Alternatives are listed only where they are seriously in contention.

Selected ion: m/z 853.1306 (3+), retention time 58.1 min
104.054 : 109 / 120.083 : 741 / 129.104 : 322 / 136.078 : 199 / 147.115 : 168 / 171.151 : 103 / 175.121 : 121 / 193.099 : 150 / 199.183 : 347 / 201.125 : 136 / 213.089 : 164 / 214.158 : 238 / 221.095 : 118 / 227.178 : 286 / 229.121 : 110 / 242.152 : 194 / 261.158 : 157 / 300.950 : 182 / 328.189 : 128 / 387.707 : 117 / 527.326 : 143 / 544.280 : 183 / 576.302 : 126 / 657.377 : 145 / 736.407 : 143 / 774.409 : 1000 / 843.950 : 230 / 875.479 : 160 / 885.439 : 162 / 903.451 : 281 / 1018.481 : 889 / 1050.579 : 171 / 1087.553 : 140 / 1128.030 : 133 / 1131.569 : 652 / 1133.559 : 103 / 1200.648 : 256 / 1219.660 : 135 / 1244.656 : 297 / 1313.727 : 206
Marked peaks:
147.115  y1
576.302  y5
774.409  y7
387.707  y7++
903.451  y8
1018.481  y9
1131.569  y10
1244.656  y11
527.326  b5
875.479  b8
1087.553  b10
544.280  b10++
1200.648  b11
1313.727  b12
657.377  b12++
129.104  y1-H2O
885.439  y8-H2O
199.183  IL-CO internal
201.125  DI-CO internal
213.089  PD internal
227.178  IL internal
229.121  DI internal
120.083  immonium F
Match: LKDAVFSNPDILLLDEPTSNLDK
Confidence: very high, 98%
Mods: none; Elemental formula: C114H185N27O39; Calculated monoisotopic mass: 2556.3323 Da; Mass error: +14.7 ppm

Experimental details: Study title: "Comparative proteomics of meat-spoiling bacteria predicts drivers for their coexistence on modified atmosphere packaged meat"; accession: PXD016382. Experimental condition: material: bacterial cells; medium: meat simulation medium; time: exponential growth phase. The protease here was trypsin. Instrument = Q Exactive HF-X; fragmentation = HCD.